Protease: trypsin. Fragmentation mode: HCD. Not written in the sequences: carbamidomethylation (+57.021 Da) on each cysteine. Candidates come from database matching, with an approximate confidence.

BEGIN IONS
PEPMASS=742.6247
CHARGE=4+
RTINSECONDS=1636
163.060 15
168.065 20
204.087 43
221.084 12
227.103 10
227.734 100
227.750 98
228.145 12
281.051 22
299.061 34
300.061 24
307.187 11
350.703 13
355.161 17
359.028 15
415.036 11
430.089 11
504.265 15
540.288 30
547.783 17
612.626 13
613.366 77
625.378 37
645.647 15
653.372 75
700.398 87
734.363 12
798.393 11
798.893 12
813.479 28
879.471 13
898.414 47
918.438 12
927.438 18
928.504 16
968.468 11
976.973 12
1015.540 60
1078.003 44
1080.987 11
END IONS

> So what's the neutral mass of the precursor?
Mass (neutral) 2966.470 Da, computed as (m/z − 1.00728) × 4.

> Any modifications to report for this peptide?
None to report.

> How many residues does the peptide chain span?
Peptide length = 29 residues.

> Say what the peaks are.
613.366: y6, 307.187: y6++, 700.398: y7 +S, 350.703: y7++, 813.479: y8 +I, 928.504: y9 +D, 1015.540: y10 +S, 228.145: b2 +AR, 540.288: b5 +PSQ, 653.372: b6 +L, 879.471: b8 +PE, 504.265: b9++ +Q, 547.783: b10++ +S, 734.363: b14++, 798.393: b15++ +Q, 927.438: b18++ +NGS, 976.973: b19++ +V, 1078.003: b21++ +SD, 918.438: b18-H2O++, 968.468: b19-NH3++, 625.378: a6, 227.103: internal-PE, 355.161: internal-PEQ, 798.893: b15++ 13C

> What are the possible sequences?
#1 ARPSQLPEQSSSAQQNGSVSDISPVQAAK [high]

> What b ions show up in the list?
b2, b5, b6, b8, b9, b10, b14, b15, b18, b19 and b21.

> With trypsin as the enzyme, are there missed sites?
No, none.

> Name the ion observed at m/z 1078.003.
You are looking at b21++ at m/z 1078.003, which corresponds to the first 21 residues (ARPSQLPEQSSSAQQNGSVSD), charge 2+.

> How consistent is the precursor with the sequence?
The theoretical value, m/z 742.6246, yields a relative error of +0.1 ppm.